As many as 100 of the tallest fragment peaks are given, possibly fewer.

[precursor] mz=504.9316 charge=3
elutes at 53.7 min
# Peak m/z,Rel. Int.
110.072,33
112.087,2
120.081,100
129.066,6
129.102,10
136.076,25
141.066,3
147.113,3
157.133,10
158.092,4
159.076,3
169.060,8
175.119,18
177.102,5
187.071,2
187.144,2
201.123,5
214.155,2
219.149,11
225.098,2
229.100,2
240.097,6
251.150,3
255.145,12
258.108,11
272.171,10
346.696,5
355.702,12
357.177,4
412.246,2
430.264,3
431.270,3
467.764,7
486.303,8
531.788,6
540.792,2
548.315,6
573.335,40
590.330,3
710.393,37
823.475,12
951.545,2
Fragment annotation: y1 (175.119); y2 (272.171); y4 (486.303); y5 (573.335); y6 (710.393); y6 2+ (355.702); y7 (823.475); y7 2+ (412.246); y8 (951.545); y9 2+ (540.792); y10 2+ (590.330); b2 (187.071); y1-NH3 (158.092); y2-NH3 (255.145); y6-H2O 2+ (346.696); y8-NH3 2+ (467.764); y9-H2O 2+ (531.788); b2-H2O (169.060); a2 (159.076); internal HS (225.098); internal EQ-H2O (240.097); internal IH (251.150); internal EQ (258.108); internal VEQ (357.177); immonium H (110.072); immonium R-NH3 (112.087); immonium F (120.081)
Peptide call: EGFVEQIHSTLPR (very strong)
Mods: none | Molecular formula: C67H105N19O21 | Theoretical neutral mass: 1511.7732 Da | Precursor error: -0.2 ppm | Order not shown by the fragments: E1-G2, T10-L11

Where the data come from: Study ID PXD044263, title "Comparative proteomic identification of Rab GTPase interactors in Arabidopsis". Species: Arabidopsis thaliana. Sample details: strain: Col-0; material: roots; treatment: naphthyl acetic acid; dose: 5 µM; time: 3 days after treatment (17 days growth); medium: 0.3x Murashige and Skoog, 1% sucrose, liquid; extract: anti-GFP co-immunoprecipitation of crosslinked microsomes. Enzymatic digestion was performed using trypsin. Measured on Q Exactive.